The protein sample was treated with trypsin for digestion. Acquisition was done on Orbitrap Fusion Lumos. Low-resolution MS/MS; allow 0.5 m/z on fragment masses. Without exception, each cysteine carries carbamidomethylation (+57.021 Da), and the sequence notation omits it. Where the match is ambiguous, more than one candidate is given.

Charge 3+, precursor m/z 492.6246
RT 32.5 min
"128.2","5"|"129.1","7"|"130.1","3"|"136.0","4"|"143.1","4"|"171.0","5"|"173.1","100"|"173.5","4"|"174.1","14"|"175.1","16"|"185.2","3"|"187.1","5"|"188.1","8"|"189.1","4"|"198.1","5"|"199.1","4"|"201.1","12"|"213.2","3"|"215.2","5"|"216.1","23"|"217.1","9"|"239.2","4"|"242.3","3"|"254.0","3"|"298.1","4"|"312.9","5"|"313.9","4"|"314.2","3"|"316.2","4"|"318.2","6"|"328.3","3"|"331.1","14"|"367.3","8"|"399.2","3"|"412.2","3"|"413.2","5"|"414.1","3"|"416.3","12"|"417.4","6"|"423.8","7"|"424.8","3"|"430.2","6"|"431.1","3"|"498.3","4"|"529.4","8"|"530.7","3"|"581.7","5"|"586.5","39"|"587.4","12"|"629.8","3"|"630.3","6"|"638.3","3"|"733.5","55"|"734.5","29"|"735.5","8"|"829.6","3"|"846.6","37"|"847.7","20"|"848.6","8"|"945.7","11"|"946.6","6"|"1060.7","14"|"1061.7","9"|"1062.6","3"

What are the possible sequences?
  SLNTDVLFGILKR [98%]

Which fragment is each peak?
a2 (173.1); y1 (175.1); b2 (201.1); b3-NH3 (298.1); y6²⁺ (367.3); y3 or b4 (416.3); y7²⁺ (423.8); y4 (529.4); y5 (586.5); b6 (630.3); y11²⁺ (638.3); y6 (733.5); y6 13C (734.5); y7-NH3 (829.6); y7 (846.6); y7 13C (847.7); y8 (945.7); y8 13C (946.6); y9 (1060.7); y9 13C (1061.7)

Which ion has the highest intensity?
Ion: a2. m/z: 173.1. Corresponds to the first 2 residues (SL), charge 1+, minus CO.

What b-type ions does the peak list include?
b2 and b6.

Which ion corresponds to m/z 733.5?
The identity of the m/z 733.5 peak is y6: the last 6 residues (FGILKR), charge 1+.

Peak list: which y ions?
y1, y4, y5, y6, y7, y8, y9 and y11.